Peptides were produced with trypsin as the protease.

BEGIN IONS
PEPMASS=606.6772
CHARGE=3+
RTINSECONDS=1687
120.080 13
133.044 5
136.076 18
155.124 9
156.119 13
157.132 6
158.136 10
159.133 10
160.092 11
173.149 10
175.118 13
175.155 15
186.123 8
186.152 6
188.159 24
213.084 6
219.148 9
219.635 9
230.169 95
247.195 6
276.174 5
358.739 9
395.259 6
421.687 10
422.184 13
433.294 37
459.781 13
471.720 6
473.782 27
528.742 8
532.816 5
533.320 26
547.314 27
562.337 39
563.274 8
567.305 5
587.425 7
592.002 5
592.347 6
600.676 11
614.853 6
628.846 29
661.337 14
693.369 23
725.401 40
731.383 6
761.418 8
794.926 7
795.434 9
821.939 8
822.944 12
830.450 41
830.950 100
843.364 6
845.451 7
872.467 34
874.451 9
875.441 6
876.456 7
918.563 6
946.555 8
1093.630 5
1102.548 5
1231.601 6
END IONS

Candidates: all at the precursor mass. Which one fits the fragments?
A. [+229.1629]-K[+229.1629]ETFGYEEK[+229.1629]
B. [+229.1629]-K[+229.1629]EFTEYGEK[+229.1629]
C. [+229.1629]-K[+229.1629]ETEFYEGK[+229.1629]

It is C, [+229.1629]-K[+229.1629]ETEFYEGK[+229.1629]. b and y ions matched in the spectrum: 4 for A, 9 for B and 14 for C.

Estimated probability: 0.99
Fragment matches:
| m/z | ion |
|---|---|
| 433.294 | y2 +GK[+229.1629] |
| 562.337 | y3 +E |
| 725.401 | y4 +Y |
| 872.467 | y5 +F |
| 1102.548 | y7 +TE |
| 1231.601 | y8 +E |
| 587.425 | b1 +[+229.1629]-K[+229.1629] |
| 358.739 | b2++ +E |
| 946.555 | b4 +TE |
| 473.782 | b4++ |
| 1093.630 | b5 +F |
| 547.314 | b5++ |
| 628.846 | b6++ +Y |
| 693.369 | b7++ +E |
| 918.563 | a4 |
| 600.676 | precursor-H2O+++ |
| 120.080 | imm F |
| 136.076 | imm Y |
| 230.169 | intact tag |